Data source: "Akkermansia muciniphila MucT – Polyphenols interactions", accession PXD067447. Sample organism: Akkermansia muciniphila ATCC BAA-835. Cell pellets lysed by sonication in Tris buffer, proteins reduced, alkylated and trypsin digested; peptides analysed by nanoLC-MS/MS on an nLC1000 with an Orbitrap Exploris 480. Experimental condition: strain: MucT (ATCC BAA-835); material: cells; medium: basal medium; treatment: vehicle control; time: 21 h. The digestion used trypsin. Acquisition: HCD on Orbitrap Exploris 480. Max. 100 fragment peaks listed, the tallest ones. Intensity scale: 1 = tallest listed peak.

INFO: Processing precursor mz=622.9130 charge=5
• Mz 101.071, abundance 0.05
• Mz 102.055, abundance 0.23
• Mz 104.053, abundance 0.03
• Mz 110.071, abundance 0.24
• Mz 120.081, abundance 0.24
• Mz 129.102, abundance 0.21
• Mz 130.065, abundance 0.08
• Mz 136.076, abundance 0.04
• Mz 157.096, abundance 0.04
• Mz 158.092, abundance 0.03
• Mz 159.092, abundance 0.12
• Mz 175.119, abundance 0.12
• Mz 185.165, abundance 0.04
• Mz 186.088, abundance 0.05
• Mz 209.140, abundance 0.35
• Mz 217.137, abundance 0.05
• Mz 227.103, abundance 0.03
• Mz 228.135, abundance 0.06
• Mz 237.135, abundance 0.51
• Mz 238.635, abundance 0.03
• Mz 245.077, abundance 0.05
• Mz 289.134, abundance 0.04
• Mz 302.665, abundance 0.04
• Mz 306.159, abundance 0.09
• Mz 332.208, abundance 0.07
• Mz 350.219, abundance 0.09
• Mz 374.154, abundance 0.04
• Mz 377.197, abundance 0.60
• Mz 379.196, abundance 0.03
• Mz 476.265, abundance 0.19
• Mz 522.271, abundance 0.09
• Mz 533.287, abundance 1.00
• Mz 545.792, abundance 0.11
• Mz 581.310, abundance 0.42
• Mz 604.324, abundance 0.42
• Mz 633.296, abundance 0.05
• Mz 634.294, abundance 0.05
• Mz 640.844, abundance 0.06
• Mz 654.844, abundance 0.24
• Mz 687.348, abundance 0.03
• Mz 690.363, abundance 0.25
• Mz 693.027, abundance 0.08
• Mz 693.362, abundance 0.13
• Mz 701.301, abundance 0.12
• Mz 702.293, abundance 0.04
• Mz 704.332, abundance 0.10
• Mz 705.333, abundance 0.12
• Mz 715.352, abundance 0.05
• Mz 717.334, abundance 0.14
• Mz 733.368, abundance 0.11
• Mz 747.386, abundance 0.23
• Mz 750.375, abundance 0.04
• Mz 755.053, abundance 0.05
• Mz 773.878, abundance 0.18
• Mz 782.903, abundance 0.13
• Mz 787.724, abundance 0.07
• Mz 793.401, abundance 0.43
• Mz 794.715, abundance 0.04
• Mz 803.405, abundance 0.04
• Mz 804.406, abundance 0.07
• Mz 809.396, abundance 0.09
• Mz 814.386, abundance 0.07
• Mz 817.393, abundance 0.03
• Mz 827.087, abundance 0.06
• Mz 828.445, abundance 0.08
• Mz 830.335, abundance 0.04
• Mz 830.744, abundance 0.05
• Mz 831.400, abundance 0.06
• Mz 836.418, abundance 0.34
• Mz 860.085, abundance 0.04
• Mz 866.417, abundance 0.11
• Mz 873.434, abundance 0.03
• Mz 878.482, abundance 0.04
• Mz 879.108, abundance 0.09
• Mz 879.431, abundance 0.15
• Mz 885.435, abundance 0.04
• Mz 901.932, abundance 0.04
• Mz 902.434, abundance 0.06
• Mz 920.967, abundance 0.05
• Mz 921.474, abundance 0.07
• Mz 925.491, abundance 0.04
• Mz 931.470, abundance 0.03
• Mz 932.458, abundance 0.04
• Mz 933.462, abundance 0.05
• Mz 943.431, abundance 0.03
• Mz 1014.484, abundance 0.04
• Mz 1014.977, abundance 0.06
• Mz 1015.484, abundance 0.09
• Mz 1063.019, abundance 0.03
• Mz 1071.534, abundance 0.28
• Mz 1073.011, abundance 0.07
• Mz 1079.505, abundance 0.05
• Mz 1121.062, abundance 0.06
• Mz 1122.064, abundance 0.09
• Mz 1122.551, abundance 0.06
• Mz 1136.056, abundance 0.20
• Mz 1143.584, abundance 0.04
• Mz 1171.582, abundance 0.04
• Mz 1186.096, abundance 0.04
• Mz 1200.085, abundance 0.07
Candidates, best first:
1) HVIGENARVNAFANALARGDWDEAGVAMR (very strong, 99%)
Modifications: none | Elemental formula: C133H208N44O41S | Theoretical neutral mass: 3109.5264 Da | Precursor mass error: +0.7 ppm | Explained intensity: 71% | Bond coverage: 18 of 28 | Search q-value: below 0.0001 | Source protein: Galactokinase (Amuc_0969, B2UQR6) | Species: Akkermansia muciniphila | Stretches of unproven order: H1-V2, G4-N10, A17-D20
Ions assigned: 102.055 is immonium E, 104.053 is immonium M, 110.071 is immonium H, 120.081 is immonium F, 129.102 is int(GV-CO), 157.096 is int(GV), 158.092 is y1-NH3, 159.092 is immonium W, 175.119 is y1, 186.088 is int(NA), 209.140 is a2, 228.135 is int(AGV), 237.135 is b2, 238.635 is y4 2+, 245.077 is int(DE), 289.134 is y2-NH3, 302.665 is y6 2+, 306.159 is y2, 332.208 is b3-H2O, 350.219 is b3, 377.197 is y3, 476.265 is y4, 522.271 is b15 3+, 533.287 is y5, 545.792 is b10 2+, 581.310 is b11 2+, 604.324 is y6, 633.296 is b6-NH3, 654.844 is b12 2+, 690.363 is b13 2+, 693.027 is b20 3+, 693.362 is b20 3+ isotope, 704.332 is b7-NH3, 715.352 is y7-H2O, 717.334 is y13 2+, 733.368 is y7, 747.386 is b14 2+, 755.053 is b21 3+, 773.878 is y14 2+, 782.903 is b15 2+, 793.401 is b22 3+, 809.396 is y15 2+, 836.418 is b23 3+, 860.085 is b24 3+, 866.417 is y16 2+, 901.932 is y17 2+, 902.434 is y17 2+ isotope